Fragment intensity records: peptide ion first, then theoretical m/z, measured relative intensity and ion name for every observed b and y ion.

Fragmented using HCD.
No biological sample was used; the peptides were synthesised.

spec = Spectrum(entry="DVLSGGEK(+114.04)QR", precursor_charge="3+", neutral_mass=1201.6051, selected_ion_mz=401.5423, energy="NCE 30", ms2=[(175.119,270,"y(1)"),(215.103,560,"b(2)"),(273.161,40,"y(3)++"),(303.178,390,"y(2)"),(328.187,40,"b(3)"),(337.683,300,"y(4)++"),(366.193,480,"y(5)++"),(394.704,440,"y(6)++"),(438.220,590,"y(7)++"),(494.762,140,"y(8)++"),(545.315,490,"y(3)"),(674.358,280,"y(4)"),(731.379,400,"y(5)"),(788.401,1000,"y(6)"),(875.433,930,"y(7)")])

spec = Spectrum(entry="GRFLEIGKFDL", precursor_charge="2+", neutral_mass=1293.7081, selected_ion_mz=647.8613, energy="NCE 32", ms2=[(132.102,70,"y(1)"),(214.130,70,"b(2)"),(247.129,160,"y(2)"),(361.198,30,"b(3)"),(394.197,100,"y(3)"),(451.266,50,"b(8)++"),(474.282,110,"b(4)"),(522.292,90,"y(4)"),(524.801,700,"b(9)++"),(579.314,150,"y(5)"),(582.314,1000,"b(10)++"),(603.325,690,"b(5)"),(692.398,50,"y(6)"),(716.409,660,"b(6)"),(773.430,810,"b(7)"),(821.440,30,"y(7)"),(901.525,850,"b(8)"),(934.524,20,"y(8)"),(1048.594,50,"b(9)"),(1081.593,10,"y(9)"),(1163.621,20,"b(10)")])

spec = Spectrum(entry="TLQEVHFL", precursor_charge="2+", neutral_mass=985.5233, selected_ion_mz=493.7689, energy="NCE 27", ms2=[(132.102,150,"y(1)"),(215.139,760,"b(2)"),(279.170,100,"y(2)"),(343.198,40,"b(3)"),(354.687,20,"b(6)++"),(386.703,110,"y(6)++"),(416.229,420,"y(3)"),(443.245,100,"y(7)++"),(472.240,30,"b(4)"),(515.298,170,"y(4)"),(571.309,20,"b(5)"),(644.340,310,"y(5)"),(708.367,30,"b(6)"),(772.399,1000,"y(6)"),(885.483,60,"y(7)")])

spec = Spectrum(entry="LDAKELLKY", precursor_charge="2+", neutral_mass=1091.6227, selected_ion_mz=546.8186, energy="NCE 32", ms2=[(182.081,1000,"y(1)"),(229.118,480,"b(2)"),(300.155,50,"b(3)"),(310.176,490,"y(2)"),(397.245,80,"y(6)++"),(423.260,80,"y(3)"),(428.250,80,"b(4)"),(432.763,480,"y(7)++"),(456.282,50,"b(8)++"),(490.277,250,"y(8)++"),(536.344,70,"y(4)"),(557.293,290,"b(5)"),(665.387,200,"y(5)"),(670.377,640,"b(6)"),(783.461,470,"b(7)"),(793.482,150,"y(6)"),(864.519,250,"y(7)"),(979.546,260,"y(8)")])

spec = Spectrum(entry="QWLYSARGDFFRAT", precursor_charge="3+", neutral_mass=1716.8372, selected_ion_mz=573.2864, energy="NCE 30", ms2=[(120.066,100,"y(1)"),(191.103,10,"y(2)"),(315.145,20,"b(2)"),(347.204,20,"y(3)"),(428.229,20,"b(3)"),(485.249,30,"y(8)++"),(494.272,20,"y(4)"),(520.767,90,"y(9)++"),(564.283,630,"y(10)++"),(641.341,70,"y(5)"),(645.815,1000,"y(11)++"),(702.357,770,"y(12)++"),(764.378,20,"b(12)++"),(795.397,90,"y(13)++"),(813.389,30,"y(7)")])

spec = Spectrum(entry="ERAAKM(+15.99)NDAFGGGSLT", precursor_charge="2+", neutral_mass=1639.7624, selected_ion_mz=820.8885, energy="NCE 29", ms2=[(120.066,64,"y(1)"),(233.150,359,"y(2)"),(286.151,269,"b(2)"),(320.182,38,"y(3)"),(357.188,141,"b(3)"),(377.203,38,"y(4)"),(428.225,513,"b(4)"),(434.225,51,"y(5)"),(466.716,90,"b(8)++"),(491.246,333,"y(6)"),(502.235,90,"b(9)++"),(556.320,449,"b(5)"),(575.769,179,"b(10)++"),(604.280,115,"b(11)++"),(607.280,26,"y(12)++"),(632.791,141,"b(12)++"),(638.314,308,"y(7)"),(661.301,282,"b(13)++"),(678.317,38,"y(14)++"),(703.356,179,"b(6)"),(704.817,1000,"b(14)++"),(709.352,128,"y(8)"),(756.367,90,"y(15)++"),(761.359,680,"b(15)++"),(817.398,103,"b(7)"),(932.425,461,"b(8)"),(1003.463,333,"b(9)"),(1150.531,449,"b(10)"),(1207.552,141,"b(11)"),(1213.552,26,"y(12)"),(1264.574,103,"b(12)"),(1321.595,115,"b(13)"),(1355.626,26,"y(14)"),(1408.627,128,"b(14)")])

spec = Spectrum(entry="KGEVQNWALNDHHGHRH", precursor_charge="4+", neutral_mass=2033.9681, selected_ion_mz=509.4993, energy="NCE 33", ms2=[(156.077,260,"y(1)"),(186.124,20,"b(2)"),(253.633,30,"y(4)++"),(271.650,30,"b(5)++"),(312.178,80,"y(2)"),(315.166,70,"b(3)"),(322.162,200,"y(5)++"),(328.672,20,"b(6)++"),(337.154,20,"y(8)+++"),(374.848,70,"y(9)+++"),(390.692,530,"y(6)++"),(398.527,20,"y(10)+++"),(414.235,240,"b(4)"),(421.711,40,"b(7)++"),(448.205,120,"y(7)++"),(449.237,70,"y(3)"),(505.227,490,"y(8)++"),(506.258,370,"y(4)"),(542.293,170,"b(5)"),(561.769,1000,"y(9)++"),(597.287,970,"y(10)++"),(617.291,30,"y(15)+++"),(643.317,230,"y(5)"),(656.336,350,"b(6)"),(690.327,130,"y(11)++"),(747.348,60,"y(12)++"),(780.376,60,"y(6)"),(842.416,50,"b(7)"),(895.403,20,"y(7)"),(913.453,20,"b(8)"),(1009.446,20,"y(8)")])

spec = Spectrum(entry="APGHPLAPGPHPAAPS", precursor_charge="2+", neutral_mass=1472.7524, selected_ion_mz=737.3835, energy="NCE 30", ms2=[(169.097,90,"b(2)"),(203.103,230,"y(2)"),(274.140,160,"y(3)"),(363.178,730,"b(4)"),(442.230,270,"y(5)"),(460.230,30,"b(5)"),(516.772,230,"b(11)++"),(556.298,40,"y(12)++"),(565.299,100,"b(12)++"),(573.314,90,"b(6)"),(600.817,480,"b(13)++"),(624.828,70,"y(13)++"),(636.336,1000,"b(14)++"),(644.352,210,"b(7)"),(653.339,40,"y(14)++"),(701.865,90,"y(15)++"),(798.426,30,"b(9)"),(830.416,290,"y(9)"),(895.478,20,"b(10)"),(901.453,70,"y(10)"),(1014.537,50,"y(11)"),(1032.537,280,"b(11)"),(1111.589,700,"y(12)"),(1271.664,60,"b(14)"),(1305.670,50,"y(14)")])

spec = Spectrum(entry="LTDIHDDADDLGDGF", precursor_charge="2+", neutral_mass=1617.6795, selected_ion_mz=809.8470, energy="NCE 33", ms2=[(166.086,630,"y(1)"),(215.139,100,"b(2)"),(223.108,660,"y(2)"),(330.166,140,"b(3)"),(338.135,90,"y(3)"),(395.156,50,"y(4)"),(443.250,30,"b(4)"),(498.717,30,"b(9)++"),(508.240,40,"y(5)"),(556.231,180,"b(10)++"),(580.309,200,"b(5)"),(695.336,150,"b(6)"),(810.363,200,"b(7)"),(881.400,120,"b(8)"),(996.427,200,"b(9)"),(1111.454,1000,"b(10)"),(1176.444,20,"y(11)"),(1224.538,160,"b(11)"),(1281.559,80,"b(12)"),(1396.586,70,"b(13)"),(1453.608,40,"b(14)")])

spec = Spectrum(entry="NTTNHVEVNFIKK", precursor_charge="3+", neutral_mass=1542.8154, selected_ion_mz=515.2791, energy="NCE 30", ms2=[(147.113,636,"y(1)"),(216.098,273,"b(2)"),(275.208,273,"y(2)"),(388.292,182,"y(3)"),(535.360,182,"y(4)"),(557.324,273,"y(9)++"),(614.346,364,"y(10)++"),(649.403,273,"y(5)"),(664.870,1000,"y(11)++"),(715.394,545,"y(12)++"),(748.472,182,"y(6)"),(877.514,364,"y(7)"),(976.583,182,"y(8)")])

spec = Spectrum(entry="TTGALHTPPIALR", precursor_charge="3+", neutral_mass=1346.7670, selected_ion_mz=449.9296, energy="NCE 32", ms2=[(175.119,100,"y(1)"),(203.103,170,"b(2)"),(285.192,80,"y(5)++"),(288.203,30,"y(2)"),(331.161,10,"b(4)"),(333.719,260,"y(6)++"),(359.240,110,"y(3)"),(452.772,100,"y(8)++"),(472.324,80,"y(4)"),(569.377,350,"y(5)"),(573.343,140,"y(11)++"),(581.304,60,"b(6)"),(623.867,80,"y(12)++"),(666.430,1000,"y(6)"),(767.477,380,"y(7)"),(904.536,120,"y(8)")])